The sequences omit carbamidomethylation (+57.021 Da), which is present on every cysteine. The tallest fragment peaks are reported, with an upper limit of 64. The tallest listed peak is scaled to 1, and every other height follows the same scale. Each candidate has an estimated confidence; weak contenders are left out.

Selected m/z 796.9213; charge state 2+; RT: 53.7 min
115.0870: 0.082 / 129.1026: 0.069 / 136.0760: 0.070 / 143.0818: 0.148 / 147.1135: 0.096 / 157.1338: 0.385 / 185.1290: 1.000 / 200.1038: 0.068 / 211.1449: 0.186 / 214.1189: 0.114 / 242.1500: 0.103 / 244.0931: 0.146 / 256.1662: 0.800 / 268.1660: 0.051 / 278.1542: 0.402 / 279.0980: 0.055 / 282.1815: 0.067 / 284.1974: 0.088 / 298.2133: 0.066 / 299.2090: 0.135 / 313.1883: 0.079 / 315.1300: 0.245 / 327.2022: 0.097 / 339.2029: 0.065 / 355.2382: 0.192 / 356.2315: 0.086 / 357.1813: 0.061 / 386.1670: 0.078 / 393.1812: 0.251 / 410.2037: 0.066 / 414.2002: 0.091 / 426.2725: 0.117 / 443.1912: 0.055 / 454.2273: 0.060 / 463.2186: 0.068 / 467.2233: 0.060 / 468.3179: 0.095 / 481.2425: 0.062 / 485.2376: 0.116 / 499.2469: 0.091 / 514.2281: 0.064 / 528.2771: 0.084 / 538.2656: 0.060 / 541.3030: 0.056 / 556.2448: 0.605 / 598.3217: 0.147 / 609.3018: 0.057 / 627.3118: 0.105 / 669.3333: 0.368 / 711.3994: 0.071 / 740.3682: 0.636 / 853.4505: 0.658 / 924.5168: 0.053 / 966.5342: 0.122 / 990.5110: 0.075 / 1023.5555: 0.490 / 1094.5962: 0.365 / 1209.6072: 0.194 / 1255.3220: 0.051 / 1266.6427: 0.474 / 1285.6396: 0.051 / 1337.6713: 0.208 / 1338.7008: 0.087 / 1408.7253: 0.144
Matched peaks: 147.1135 (y1), 278.1542 (y2), 393.1812 (y3), 556.2448 (y4), 669.3333 (y5), 740.3682 (y6), 853.4505 (y7), 966.5342 (y8), 1023.5555 (y9), 1094.5962 (y10), 1266.6427 (y12), 1337.6713 (y13), 1408.7253 (y14), 185.1290 (b2), 256.1662 (b3), 327.2022 (b4), 499.2469 (b6), 627.3118 (b8), 924.5168 (b11), 129.1026 (y1-H2O), 481.2425 (b6-H2O), 609.3018 (b8-H2O), 157.1338 (a2), 299.2090 (a4), 115.0870 (internal-AA-CO), 143.0818 (internal-AA), 200.1038 (internal-AAG), 214.1189 (internal-AAA), 242.1500 (internal-AGI), 244.0931 (internal-AGD), 279.0980 (internal-YD), 284.1974 (internal-GII), 298.2133 (internal-IIA), 315.1300 (internal-AAGD), 463.2186 (internal-AIYD), 136.0760 (imm(Y))
Proposed peptides:
- LAAAGDAGIIAIYDMK | 0.99
Calculated mass: 1591.8280 Da
Explained intensity: 78%
Cleavages seen: 13 of 15
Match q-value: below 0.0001
Protein's organism: Gibberella zeae
Neutral mass: 1591.828 Da
Order taken from the database: L1-A2, G5-D6

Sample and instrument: Sample from Fusarium graminearum. Experimental condition: extract: stress granule-enriched fraction. Digestion protease: trypsin. Instrument | Q Exactive.